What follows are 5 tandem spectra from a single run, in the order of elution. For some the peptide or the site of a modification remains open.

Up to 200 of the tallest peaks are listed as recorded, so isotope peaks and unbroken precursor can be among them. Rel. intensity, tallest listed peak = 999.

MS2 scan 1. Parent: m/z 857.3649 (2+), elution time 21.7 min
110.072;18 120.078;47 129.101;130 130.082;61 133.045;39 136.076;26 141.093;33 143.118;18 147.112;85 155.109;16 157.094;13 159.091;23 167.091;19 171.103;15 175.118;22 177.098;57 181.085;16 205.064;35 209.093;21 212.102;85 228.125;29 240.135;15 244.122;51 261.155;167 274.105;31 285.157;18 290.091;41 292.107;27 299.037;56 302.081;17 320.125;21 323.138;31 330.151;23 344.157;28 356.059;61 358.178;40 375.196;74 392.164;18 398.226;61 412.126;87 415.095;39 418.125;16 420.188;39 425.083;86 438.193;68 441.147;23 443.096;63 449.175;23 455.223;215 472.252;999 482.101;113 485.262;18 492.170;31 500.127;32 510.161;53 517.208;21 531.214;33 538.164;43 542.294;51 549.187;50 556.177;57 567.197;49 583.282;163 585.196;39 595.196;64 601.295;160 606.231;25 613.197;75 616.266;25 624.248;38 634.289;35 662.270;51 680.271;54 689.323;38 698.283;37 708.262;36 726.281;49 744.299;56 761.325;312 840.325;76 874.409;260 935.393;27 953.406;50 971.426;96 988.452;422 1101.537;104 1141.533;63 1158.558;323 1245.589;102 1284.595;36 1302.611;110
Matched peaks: 147.112 = y1 | 261.155 = y2 | 375.196 = y3 | 472.252 = y4 | 601.295 = y5 | 761.325 = y6 | 874.409 = y7 | 988.452 = y8 | 1101.537 = y9 | 1158.558 = y10 | 1245.589 = y11 | 1302.611 = y12 | 556.177 = b5 | 613.197 = b6 | 726.281 = b7 | 840.325 = b8 | 953.406 = b9 | 129.101 = y1-H2O | 455.223 = y4-NH3 | 583.282 = y5-H2O | 744.299 = y6-NH3 | 971.426 = y8-NH3 | 1141.533 = y10-NH3 | 1284.595 = y12-H2O | 538.164 = b5-H2O | 935.393 = b9-H2O | 698.283 = a7 | 205.064 = internal M(ox)G | 212.102 = internal PN | 285.157 = internal GLN | 299.037 = internal C(triox)M(ox) | 356.059 = internal C(triox)M(ox)G | 517.208 = internal NLC(cam)E
Sequences that fit: {"LC(triox)M(ox)GSGLNLC(cam)EPNNK": "fairly high"}
Mods: trioxidation on C2, oxidation on M3 and carbamidomethylation on C10
Monoisotopic mass: 1712.7168 Da
Precursor mass error: -0.9 ppm
Species: Homo sapiens
Order not fixed by the main ion series: L1-M3

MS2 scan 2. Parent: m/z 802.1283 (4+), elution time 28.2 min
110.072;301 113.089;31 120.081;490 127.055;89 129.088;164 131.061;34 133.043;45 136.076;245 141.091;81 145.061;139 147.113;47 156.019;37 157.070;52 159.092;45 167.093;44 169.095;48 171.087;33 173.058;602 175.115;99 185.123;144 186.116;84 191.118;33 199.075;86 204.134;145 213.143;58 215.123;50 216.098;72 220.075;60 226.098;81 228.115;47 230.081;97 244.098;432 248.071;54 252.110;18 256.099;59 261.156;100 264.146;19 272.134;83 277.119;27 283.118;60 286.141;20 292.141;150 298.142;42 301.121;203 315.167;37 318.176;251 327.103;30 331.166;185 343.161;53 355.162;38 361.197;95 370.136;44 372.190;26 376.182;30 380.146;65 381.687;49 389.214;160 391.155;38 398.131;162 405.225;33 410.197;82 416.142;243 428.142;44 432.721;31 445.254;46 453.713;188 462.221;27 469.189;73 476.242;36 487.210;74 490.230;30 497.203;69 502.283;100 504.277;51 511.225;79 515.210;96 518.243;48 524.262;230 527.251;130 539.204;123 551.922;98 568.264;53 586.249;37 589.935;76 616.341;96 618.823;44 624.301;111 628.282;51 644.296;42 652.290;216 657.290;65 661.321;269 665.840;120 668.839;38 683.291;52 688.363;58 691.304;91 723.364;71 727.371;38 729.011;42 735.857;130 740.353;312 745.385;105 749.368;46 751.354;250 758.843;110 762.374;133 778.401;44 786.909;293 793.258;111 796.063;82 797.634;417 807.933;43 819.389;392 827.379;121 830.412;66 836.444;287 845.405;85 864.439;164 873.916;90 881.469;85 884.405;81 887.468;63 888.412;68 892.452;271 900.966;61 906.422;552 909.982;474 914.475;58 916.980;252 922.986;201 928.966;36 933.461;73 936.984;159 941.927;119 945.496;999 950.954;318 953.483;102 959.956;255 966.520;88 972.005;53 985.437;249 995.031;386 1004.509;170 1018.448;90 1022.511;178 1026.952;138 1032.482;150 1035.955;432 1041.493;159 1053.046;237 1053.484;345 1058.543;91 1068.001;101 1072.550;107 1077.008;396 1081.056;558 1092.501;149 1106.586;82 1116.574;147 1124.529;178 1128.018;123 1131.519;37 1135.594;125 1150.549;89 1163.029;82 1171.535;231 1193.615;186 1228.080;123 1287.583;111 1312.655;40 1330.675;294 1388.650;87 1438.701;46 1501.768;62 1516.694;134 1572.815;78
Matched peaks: 361.197 = y2 | 524.262 = y3 | 661.321 = y4 | 331.166 = y4^2 | 762.374 = y5 | 381.687 = y5^2 | 819.389 = y6 | 410.197 = y6^2 | 906.422 = y7 | 453.713 = y7^2 | 1053.484 = y8 | 527.251 = y8^2 | 1124.529 = y9 | 1287.583 = y10 | 644.296 = y10^2 | 1388.650 = y11 | 1516.694 = y13 | 758.843 = y13^2 | 827.379 = y14^2 | 551.922 = y14^3 | 884.405 = y15^2 | 589.935 = y15^3 | 941.927 = y16^2 | 628.282 = y16^3 | 985.437 = y17^2 | 657.290 = y17^3 | 1035.955 = y18^2 | 1092.501 = y19^2 | 1128.018 = y20^2 | 1171.535 = y21^2 | 1228.080 = y22^2 | 248.071 = b2 | 539.204 = b4 | 652.290 = b5 | 751.354 = b6 | 376.182 = b6^2 | 864.439 = b7 | 432.721 = b7^2 | 476.242 = b8^2 | 1022.511 = b9 | 1135.594 = b10 | 618.823 = b11^2 | 1438.701 = b13 | 845.405 = b15^2 | 873.916 = b16^2 | 959.956 = b18^2 | 1041.493 = b19^2 | 1077.008 = b20^2 | 1150.549 = b21^2 | 888.412 = y7-H2O | 518.243 = y8-H2O^2 | 1026.952 = y18-H2O^2 | 1163.029 = y21-NH3^2 | 933.461 = b8-H2O | 1004.509 = b9-H2O | 950.954 = b18-H2O^2 | 1032.482 = b19-H2O^2 | 1068.001 = b20-H2O^2 | 133.043 = a1 | 220.075 = a2 | 723.364 = a6 | 836.444 = a7 | 797.634 = prec-H2O^4 | 145.061 = internal SG | 252.110 = internal NH | 264.146 = internal PH(cam)-CO | 292.141 = internal PH(cam) | 405.225 = internal PH(cam)L | 487.210 = internal HYW | 110.072 = Imm-H | 120.081 = Imm-F | 136.076 = Imm-Y | 159.092 = Imm-W
Sequences that fit: {"C(cam)SPH(cam)LVLSALTSDNHGATYAFSGTHYWR": "medium", "(cam)-C(cam)SPHLVLSALTSDNHGATYAFSGTHYWR": "very low"}
Positional isomers that this scan does not fully resolve.

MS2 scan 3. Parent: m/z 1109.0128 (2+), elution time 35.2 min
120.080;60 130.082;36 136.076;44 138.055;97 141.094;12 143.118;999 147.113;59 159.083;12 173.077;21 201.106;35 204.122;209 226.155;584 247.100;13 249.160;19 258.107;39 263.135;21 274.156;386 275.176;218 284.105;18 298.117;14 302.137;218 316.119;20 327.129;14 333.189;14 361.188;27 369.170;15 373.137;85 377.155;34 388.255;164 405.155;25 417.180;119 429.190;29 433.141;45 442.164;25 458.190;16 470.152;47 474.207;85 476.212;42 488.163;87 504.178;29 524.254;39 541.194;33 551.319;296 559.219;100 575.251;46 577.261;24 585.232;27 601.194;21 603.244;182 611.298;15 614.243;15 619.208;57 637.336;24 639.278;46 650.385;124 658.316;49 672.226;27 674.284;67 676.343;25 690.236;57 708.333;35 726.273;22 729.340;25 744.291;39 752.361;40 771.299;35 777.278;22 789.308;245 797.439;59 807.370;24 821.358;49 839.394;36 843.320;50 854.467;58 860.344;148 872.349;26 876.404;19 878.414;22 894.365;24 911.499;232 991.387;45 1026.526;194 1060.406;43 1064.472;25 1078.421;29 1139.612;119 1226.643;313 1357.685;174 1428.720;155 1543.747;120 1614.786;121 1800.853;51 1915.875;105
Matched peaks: 147.113 = y1 | 388.255 = y4 | 551.319 = y5 | 650.385 = y6 | 911.499 = y9 | 1026.526 = y10 | 1139.612 = y11 | 1226.643 = y12 | 1357.685 = y13 | 1428.720 = y14 | 1543.747 = y15 | 1614.786 = y16 | 1800.853 = y18 | 417.180 = b3 | 474.207 = b4 | 603.244 = b5 | 674.284 = b6 | 789.308 = b7 | 860.344 = b8 | 991.387 = b9 | 1078.421 = b10 | 585.232 = b5-H2O | 771.299 = b7-H2O | 843.320 = b8-NH3 | 1060.406 = b10-H2O | 575.251 = a5 | 258.107 = internal GEA | 361.188 = internal GGFV | 373.137 = internal GEAD | 120.080 = Imm-F | 136.076 = Imm-Y
Sequences that fit: {"(ac)-IM(ox)NGEADAMSLDGGFVYIAGK": "fairly high"}
Mods: acetylation on the N-terminus and oxidation on M2
Monoisotopic mass: 2216.0130 Da
Precursor mass error: -0.9 ppm
Species: Homo sapiens
Order not fixed by the main ion series: I1-N3, G13-F15, I18-G20

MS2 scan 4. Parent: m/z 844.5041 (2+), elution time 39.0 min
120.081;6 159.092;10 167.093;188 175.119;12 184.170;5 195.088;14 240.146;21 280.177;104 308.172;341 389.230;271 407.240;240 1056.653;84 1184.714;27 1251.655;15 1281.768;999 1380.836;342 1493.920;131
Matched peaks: 175.119 = y1 | 1056.653 = y9 | 1184.714 = y11 | 1281.768 = y12 | 1380.836 = y13 | 1493.920 = y14 | 308.172 = b2 | 407.240 = b3 | 389.230 = b3-H2O | 167.093 = a1 | 280.177 = a2 | 120.081 = Imm-F
Sequences that fit: {"H(cam)LVPGAPFLLQALVR": "very low", "(cam)-HLVPGAPFLLQALVR": "very low"}
Positional isomers that this scan does not fully resolve.

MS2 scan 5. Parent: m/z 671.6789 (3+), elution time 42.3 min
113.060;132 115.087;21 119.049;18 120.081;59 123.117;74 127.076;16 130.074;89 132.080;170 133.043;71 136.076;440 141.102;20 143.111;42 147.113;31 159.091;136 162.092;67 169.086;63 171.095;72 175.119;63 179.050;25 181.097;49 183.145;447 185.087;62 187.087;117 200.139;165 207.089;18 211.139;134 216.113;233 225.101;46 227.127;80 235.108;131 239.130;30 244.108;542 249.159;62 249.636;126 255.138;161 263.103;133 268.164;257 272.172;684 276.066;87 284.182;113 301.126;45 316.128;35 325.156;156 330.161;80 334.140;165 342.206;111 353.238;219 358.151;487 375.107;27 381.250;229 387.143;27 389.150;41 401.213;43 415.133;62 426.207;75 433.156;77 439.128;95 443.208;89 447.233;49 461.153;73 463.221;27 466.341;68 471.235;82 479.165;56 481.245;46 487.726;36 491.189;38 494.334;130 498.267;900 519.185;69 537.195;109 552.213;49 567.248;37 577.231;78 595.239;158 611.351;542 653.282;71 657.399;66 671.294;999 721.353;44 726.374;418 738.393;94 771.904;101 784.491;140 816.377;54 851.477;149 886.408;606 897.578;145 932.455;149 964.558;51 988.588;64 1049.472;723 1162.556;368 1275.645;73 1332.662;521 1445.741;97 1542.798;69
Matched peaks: 175.119 = y1 | 272.172 = y2 | 401.213 = y3 | 498.267 = y4 | 249.636 = y4^2 | 611.351 = y5 | 726.374 = y6 | 886.408 = y7 | 1049.472 = y8 | 1162.556 = y9 | 1275.645 = y10 | 1332.662 = y11 | 1445.741 = y12 | 1542.798 = y13 | 771.904 = y13^2 | 244.108 = b2 | 358.151 = b3 | 471.235 = b4 | 738.393 = b7 | 851.477 = b8 | 964.558 = b9 | 481.245 = y4-NH3 | 216.113 = a2 | 268.164 = internal PIG | 276.066 = internal C(cam)D | 381.250 = internal IPIG | 389.150 = internal C(cam)DL | 439.128 = internal YC(cam)D | 494.334 = internal PIGLL | 552.213 = internal LYC(cam)D | 657.399 = internal PIGLLY | 133.043 = Imm-C(cam) | 136.076 = Imm-Y | 159.091 = Imm-W
Sequences that fit: {"GWNIPIGLLYC(cam)DLPEPR": "high"}
Mods: carbamidomethylation on C11
Monoisotopic mass: 2012.0190 Da
Precursor mass error: -2.0 ppm
Species: Homo sapiens
Specificity: one end was not made by the enzyme
Order not fixed by the main ion series: G1-W2

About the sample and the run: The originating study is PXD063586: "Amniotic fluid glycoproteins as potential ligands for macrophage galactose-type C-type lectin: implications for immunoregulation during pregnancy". Species sampled: Homo sapiens. The study tests whether human amniotic fluid glycoproteins bind the macrophage galactose-type C-type lectin (MGL, CLEC10A), a possible immunoregulatory route during pregnancy. Amniotic fluid proteins were isolated by MGL pull-down and by the GalNAc-binding lectins WFL and VVL, and identified by LC-MS/MS. MGL-isolated proteins were also separated by gel into fractions. Sample details: material: amniotic fluid. Peptides were generated by digestion with trypsin. The peptides were measured on Orbitrap Exploris 480.